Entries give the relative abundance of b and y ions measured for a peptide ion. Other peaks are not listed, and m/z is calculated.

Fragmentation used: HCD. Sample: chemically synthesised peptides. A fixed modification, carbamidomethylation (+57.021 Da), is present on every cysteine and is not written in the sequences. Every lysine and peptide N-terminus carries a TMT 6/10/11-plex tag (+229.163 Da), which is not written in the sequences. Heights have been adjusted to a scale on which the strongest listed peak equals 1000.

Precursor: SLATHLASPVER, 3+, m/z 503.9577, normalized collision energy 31
175.119[222] "y1"
250.645[32] "y4^2"
370.219[1000] "b5^2"
426.761[349] "b6^2"
430.286[32] "b2"
454.751[111] "y8^2"
462.279[206] "b7^2"
500.283[254] "y4"
501.323[127] "b3"
505.795[111] "b8^2"
587.315[365] "y5"
602.371[587] "b4"
603.856[16] "b10^2"
658.352[825] "y6"
668.377[32] "b11^2"
739.430[111] "b5"
771.436[365] "y7"

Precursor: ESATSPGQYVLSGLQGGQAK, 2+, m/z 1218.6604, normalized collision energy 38
359.213[540] "b1"
376.276[650] "y1"
446.245[370] "b2"
447.313[450] "y2"
517.282[660] "b3"
575.371[150] "y3"
618.330[760] "b4"
632.393[250] "y4"
689.414[750] "y5"
705.362[1000] "b5"
802.414[40] "b6"
817.473[370] "y6"
859.436[140] "b7"
930.557[140] "y7"
1074.610[550] "y9"
1150.558[310] "b9"
1187.695[410] "y10"
1249.626[260] "b10"
1286.763[190] "y11"
1362.710[140] "b11"
1449.826[170] "y12"
1506.764[30] "b13"
1619.848[20] "b14"
1634.906[30] "y14"
1731.959[100] "y15"
1747.906[30] "b15"

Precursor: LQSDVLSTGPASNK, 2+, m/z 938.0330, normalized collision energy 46
343.254[380] "b1"
376.276[170] "y1"
471.313[230] "b2"
490.319[100] "y2"
558.345[60] "b3"
577.351[130] "y3"
648.388[20] "y4"
673.372[1000] "b4"
745.441[100] "y5"
772.440[220] "b5"
802.462[100] "y6"
885.524[110] "b6"
903.510[30] "y7"
972.556[50] "b7"
990.542[40] "y8"
1103.626[20] "y9"
1130.625[10] "b9"

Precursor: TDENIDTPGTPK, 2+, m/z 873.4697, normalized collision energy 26
331.218[80] "b1"
376.276[40] "y1"
446.245[310] "b2"
473.328[880] "y2"
574.376[50] "y3"
575.287[150] "b3"
631.398[70] "y4"
689.330[110] "b4"
728.450[630] "y5"
802.414[200] "b5"
829.498[920] "y6"
917.441[1000] "b6"
944.525[180] "y7"
1018.489[350] "b7"
1057.609[40] "y8"
1171.652[60] "y9"
1273.611[220] "b10"
1300.695[90] "y10"
1415.722[30] "y11"